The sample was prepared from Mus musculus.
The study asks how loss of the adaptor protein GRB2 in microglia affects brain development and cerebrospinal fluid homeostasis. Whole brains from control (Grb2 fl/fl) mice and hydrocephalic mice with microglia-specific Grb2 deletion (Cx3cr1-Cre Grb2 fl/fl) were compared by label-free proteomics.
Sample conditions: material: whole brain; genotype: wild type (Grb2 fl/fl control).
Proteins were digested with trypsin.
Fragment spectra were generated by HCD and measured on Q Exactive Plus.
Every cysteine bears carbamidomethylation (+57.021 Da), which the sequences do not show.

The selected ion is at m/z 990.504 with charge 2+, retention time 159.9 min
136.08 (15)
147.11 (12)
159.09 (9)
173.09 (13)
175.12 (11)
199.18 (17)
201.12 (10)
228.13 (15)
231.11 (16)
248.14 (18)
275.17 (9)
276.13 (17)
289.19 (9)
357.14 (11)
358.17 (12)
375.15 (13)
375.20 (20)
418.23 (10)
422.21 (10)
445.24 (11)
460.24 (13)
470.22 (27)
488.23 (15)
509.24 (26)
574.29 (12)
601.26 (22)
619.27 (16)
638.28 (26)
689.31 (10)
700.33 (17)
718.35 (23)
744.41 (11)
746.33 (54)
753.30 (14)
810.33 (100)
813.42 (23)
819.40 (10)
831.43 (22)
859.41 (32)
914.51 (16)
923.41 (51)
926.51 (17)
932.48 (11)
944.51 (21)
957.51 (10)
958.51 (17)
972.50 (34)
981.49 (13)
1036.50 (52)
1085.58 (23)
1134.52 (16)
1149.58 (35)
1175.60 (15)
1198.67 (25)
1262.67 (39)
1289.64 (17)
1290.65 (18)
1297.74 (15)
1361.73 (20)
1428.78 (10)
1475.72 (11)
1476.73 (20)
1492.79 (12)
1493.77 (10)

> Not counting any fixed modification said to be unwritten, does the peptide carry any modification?
Yes, as follows: oxidation on M16.

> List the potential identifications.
{"TASDLMVLLLLGDESM(+15.99)QK": 0.99}

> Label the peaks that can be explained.
810.33 = y7 | 746.33 = y7-CH4SO | 1036.50 = y9 | 923.41 = y8 | 1262.67 = y11 | 1149.58 = y10 | 972.50 = y9-CH4SO | 859.41 = y8-CH4SO | 470.22 = b5-H2O | 638.28 = y5 | 509.24 = y4 | 1198.67 = y11-CH4SO | 1085.58 = y10-CH4SO | 718.35 = b7 | 813.42 = b8-H2O | 831.43 = b8 | 601.26 = b6-H2O | 944.51 = b9 | 1361.73 = y12 | 926.51 = b9-H2O | 700.33 = b7-H2O | 619.27 = b6 | 231.11 = int. MV | 488.23 = b5 | 1297.74 = y12-CH4SO | 753.30 = y6 | 375.15 = b4 | 460.24 = a5 | 173.09 = b2 | 981.49 = p-H2O^2 | 147.11 = y1 | 574.29 = y5-CH4SO | 1492.79 = y13 | 445.24 = y4-CH4SO | 357.14 = b4-H2O | 1428.78 = y13-CH4SO | 422.21 = y3 | 689.31 = y6-CH4SO | 275.17 = y2

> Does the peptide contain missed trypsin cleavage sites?
No, none.

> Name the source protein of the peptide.
Rap1 GTPase-GDP dissociation stimulator 1 (Rap1gds1, E9Q912), residues 291 to 308; the same sequence is also encoded elsewhere (other genes: 1).

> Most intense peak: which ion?
Identity of m/z 810.33: y7 - the last 7 residues (GDESMQK), charge 1+.